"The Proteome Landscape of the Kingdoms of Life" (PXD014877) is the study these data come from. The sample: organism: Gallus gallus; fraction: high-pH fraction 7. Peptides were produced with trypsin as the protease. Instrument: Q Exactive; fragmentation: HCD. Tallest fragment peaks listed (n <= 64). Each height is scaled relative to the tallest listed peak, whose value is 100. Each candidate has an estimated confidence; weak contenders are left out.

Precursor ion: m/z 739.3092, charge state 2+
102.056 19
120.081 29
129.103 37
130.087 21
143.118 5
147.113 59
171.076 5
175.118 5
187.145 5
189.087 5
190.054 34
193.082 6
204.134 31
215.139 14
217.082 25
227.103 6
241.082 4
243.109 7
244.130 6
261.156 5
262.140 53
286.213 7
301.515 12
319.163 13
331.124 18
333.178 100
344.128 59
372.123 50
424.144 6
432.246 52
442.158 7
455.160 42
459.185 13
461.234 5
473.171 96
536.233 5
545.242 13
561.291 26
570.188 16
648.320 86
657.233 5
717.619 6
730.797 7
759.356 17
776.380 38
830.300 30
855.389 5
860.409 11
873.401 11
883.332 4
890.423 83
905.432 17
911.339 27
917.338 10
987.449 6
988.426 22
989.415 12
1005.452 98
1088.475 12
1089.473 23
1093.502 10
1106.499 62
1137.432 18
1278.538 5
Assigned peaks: 147.11 y1; 262.14 y2; 333.18 y3; 432.25 y4; 561.29 y5; 648.32 y6; 776.38 y7; 890.42 y8; 1005.45 y9; 1106.50 y10; 372.12 b3; 473.17 b4; 830.30 b7; 917.34 b8; 129.10 y1-H2O; 130.09 y1-NH3; 244.13 y2-H2O; 759.36 y7-NH3; 873.40 y8-NH3; 987.45 y9-H2O; 988.43 y9-NH3; 1089.47 y10-NH3; 545.24 y10-NH3 2+; 455.16 b4-H2O; 570.19 b5-H2O; 344.13 a3; 730.80 p-NH3 2+; 187.15 IT-CO internal; 189.09 TD-CO internal; 215.14 IT internal; 217.08 TD internal; 243.11 NQ internal; 331.12 TDN internal; 459.19 TDNQ internal; 102.06 imm. E
Peptide call: C(pyrocam)DITDNQSEVADK (70%); or something unlisted (30%)
Precursor neutral mass: 1476.604 Da